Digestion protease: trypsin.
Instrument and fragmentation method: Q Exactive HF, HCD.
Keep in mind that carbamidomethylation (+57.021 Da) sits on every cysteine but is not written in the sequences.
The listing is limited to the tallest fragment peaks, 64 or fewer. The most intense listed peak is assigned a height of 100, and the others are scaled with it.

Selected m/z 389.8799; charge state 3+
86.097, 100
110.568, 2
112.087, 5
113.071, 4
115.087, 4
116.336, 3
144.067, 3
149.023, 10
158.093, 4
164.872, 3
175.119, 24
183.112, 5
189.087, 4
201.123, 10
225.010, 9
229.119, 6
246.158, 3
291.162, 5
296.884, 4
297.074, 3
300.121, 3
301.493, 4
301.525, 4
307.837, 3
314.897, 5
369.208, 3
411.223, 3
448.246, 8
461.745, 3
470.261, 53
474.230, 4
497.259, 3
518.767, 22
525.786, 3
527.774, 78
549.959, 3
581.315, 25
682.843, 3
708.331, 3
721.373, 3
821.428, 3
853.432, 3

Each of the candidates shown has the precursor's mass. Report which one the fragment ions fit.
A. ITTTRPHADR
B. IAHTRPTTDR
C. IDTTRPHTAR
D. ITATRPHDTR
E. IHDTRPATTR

C
Matched b and y fragment ions: 3 for A, 3 for B, 12 for C, 3 for D and 4 for E.

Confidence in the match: 99%
Peak identities:
86.097 Imm-L/I
112.087 Imm-R-NH3
158.093 y1-NH3
175.119 y1
201.123 a2
229.119 b2
246.158 y2
291.162 y5^2+
369.208 y6^2+
411.223 b7^2+
461.745 b8^2+
470.261 y8^2+
474.230 internal DTTR
497.259 b9^2+
518.767 y9-H2O^2+
527.774 y9^2+
581.315 y5
821.428 b7